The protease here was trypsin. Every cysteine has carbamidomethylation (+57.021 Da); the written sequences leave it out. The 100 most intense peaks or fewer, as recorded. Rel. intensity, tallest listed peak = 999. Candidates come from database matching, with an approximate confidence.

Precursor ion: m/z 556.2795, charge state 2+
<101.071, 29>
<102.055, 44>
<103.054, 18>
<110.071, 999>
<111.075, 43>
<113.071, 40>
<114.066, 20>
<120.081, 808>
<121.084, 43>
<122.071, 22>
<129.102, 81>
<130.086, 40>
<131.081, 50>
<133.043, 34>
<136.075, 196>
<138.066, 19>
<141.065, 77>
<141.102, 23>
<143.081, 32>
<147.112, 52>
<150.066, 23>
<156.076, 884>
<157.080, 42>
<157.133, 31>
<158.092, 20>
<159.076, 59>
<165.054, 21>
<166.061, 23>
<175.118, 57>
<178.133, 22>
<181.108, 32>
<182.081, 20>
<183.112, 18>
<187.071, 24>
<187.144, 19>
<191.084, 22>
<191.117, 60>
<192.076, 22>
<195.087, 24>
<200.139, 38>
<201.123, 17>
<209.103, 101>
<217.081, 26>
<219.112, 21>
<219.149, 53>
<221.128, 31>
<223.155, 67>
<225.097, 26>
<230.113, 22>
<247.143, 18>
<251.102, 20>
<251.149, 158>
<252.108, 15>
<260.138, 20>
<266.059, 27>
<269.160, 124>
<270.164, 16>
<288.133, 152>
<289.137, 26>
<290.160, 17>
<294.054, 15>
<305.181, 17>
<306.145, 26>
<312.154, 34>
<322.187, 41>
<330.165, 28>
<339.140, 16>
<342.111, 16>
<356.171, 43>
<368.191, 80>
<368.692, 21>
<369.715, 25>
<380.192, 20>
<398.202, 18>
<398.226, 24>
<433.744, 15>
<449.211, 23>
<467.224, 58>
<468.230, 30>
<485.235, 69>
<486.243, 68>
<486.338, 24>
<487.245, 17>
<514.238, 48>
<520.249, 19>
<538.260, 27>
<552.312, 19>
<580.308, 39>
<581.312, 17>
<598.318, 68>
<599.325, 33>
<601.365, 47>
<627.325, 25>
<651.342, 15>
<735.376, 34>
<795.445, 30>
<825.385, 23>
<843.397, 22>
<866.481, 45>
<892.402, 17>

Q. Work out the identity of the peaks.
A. H immonium = 110.071; y1 = 156.076; F immonium = 120.081; y2-H2O = 251.149; b3-H2O = 288.133; y2 = 269.160; internal-AH = 209.103; y6^2 = 368.191; b2-H2O = 141.065; y4 = 485.235; y5 = 598.318; a5 = 486.243; internal-FA-CO = 191.117; b2 = 159.076; y4-H2O = 467.224; a2 = 131.081; b5 = 514.238; E immonium = 102.055; internal-FAH = 356.171; H immonium+i = 111.075; F immonium+i = 121.084; y1+i = 157.080; internal-AHL = 322.187; y5-H2O = 580.308; internal-LSE-H2O = 312.154; y6 = 735.376; a6 = 599.325; internal-AH-CO = 181.108; y4-H2O+i = 468.230; internal-LSE = 330.165; b3-H2O+i = 289.137; internal-SE = 217.081; b3 = 306.145; b6 = 627.325; b8-H2O = 825.385; b8 = 843.397; internal-FA = 219.112; y6^2+i = 368.692; y3-H2O = 380.192; y1-H2O = 138.066; internal-LS-H2O = 183.112; y3 = 398.202; internal-LS = 201.123; a5+i = 487.245; y5-H2O+i = 581.312; y2+i = 270.164

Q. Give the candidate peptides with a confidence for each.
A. GTFAHLSELH (secure, 99%)